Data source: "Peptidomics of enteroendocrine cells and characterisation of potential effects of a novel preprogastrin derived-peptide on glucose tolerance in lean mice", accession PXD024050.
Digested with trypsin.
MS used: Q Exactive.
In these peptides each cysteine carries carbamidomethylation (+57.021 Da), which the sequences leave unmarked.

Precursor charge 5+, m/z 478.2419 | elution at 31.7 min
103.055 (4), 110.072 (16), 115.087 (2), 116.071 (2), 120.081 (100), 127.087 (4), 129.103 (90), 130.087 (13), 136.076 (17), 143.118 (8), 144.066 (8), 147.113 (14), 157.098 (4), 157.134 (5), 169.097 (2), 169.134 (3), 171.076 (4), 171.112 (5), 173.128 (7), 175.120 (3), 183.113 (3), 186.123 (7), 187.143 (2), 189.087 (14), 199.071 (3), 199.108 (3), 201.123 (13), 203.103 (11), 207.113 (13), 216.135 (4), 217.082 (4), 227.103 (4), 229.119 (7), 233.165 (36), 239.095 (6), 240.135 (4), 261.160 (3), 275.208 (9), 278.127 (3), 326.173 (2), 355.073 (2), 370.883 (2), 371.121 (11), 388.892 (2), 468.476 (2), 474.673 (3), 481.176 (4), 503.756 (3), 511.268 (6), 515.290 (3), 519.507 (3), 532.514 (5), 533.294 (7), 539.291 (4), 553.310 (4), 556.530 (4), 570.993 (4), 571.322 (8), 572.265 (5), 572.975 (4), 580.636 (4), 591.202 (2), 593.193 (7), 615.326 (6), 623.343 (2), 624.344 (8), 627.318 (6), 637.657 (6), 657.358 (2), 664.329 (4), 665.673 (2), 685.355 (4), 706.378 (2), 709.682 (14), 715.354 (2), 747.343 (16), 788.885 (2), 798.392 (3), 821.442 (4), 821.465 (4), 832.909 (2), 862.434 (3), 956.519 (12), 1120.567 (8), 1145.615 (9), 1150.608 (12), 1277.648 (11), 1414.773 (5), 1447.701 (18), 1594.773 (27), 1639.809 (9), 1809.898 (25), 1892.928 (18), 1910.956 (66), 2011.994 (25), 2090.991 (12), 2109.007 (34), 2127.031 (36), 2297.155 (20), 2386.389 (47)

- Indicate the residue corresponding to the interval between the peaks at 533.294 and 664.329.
  A difference of 131.035 is observed; it matches methionine (M), residue mass 131.040.

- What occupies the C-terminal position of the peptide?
  Lysine, symbol K.

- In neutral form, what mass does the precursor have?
  The calculation (m/z − 1.00728) × 5 returns 2386.173 Da.

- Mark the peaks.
  110.072 imm. H, 120.081 imm. F, 129.103 y1-H2O, 130.087 y1-NH3, 147.113 y1, 171.076 internal TS-H2O, 189.087 internal TS, 199.071 internal DT-H2O, 201.123 internal ID-CO, 203.103 internal TT, 216.135 internal SK, 217.082 internal DT, 229.119 internal ID, 233.165 a2, 261.160 b2, 275.208 y2, 533.294 y4, 627.318 y10++, 637.657 y16+++, 664.329 y5, 709.682 y18+++, 715.354 y12-H2O++, 788.885 y13-H2O++, 862.434 b15++, 1120.567 y19++, 1447.701 y12, 1594.773 y13, 1809.898 y15, 1892.928 y16-H2O, 1910.956 y16, 2011.994 y17, 2109.007 y18-H2O, 2127.031 y18

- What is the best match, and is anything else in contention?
  FIDTTSKFGHGRFQTMEEKK, probability 99%